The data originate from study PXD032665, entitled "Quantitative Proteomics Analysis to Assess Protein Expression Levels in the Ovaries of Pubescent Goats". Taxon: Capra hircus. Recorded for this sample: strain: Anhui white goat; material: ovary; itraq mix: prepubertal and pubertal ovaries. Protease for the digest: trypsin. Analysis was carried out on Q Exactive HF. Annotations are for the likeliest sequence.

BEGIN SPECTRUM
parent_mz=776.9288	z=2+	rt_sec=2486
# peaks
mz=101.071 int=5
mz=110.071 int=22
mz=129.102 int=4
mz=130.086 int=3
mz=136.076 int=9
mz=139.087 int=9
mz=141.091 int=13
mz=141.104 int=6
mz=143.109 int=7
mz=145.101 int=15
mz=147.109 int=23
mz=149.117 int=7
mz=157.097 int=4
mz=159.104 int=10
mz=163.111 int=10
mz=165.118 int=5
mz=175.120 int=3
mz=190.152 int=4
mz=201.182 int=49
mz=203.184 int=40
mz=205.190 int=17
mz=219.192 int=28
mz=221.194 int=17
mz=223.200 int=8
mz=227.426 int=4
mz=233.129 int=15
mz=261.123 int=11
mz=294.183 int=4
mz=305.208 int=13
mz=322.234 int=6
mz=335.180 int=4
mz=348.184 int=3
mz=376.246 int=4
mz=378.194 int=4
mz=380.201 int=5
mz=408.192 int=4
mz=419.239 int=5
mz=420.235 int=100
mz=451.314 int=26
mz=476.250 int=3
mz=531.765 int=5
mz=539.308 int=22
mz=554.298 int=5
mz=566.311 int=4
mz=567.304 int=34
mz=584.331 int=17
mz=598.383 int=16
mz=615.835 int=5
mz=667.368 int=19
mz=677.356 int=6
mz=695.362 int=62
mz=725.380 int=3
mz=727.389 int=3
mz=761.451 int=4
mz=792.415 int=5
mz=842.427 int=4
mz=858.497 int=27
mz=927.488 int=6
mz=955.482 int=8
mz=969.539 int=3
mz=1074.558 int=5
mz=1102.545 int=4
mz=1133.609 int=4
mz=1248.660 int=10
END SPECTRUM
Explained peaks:
ion	m/z
y1 +K(itraq8)	451.314
y2 +F	598.383
y3 +Y	761.451
y4 +P	858.497
b1 +(itraq8)-D	420.235
b2 +F	567.304
b3 +Q	695.362
b4 +P	792.415
b5 +Y	955.482
b6 +F	1102.545
b3-H2O	677.356
a2	539.308
a3	667.368
a5	927.488
int. PY-CO	233.129
int. PY	261.123
int. PYF	408.192
immonium Q	101.071
immonium Y	136.076
tag ion	305.208
Best hit: (itraq8)-DFQPYFK(itraq8) [confident, 99%]
Modified residues: an iTRAQ 8-plex tag on the N-terminus and an iTRAQ 8-plex tag on K7; Formula: C61[13C]14H109N15[15N]2O18; Monoisotopic mass: 1551.8547 Da; Precursor mass error: -7.5 ppm; Bond coverage: 6 of 6; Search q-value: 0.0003; Protein match: Peroxiredoxin-like 2A (PRXL2A, A0A452DL79); Taxon: Capra hircus; Measured neutral mass: 1551.843 Da; Order taken from the database: none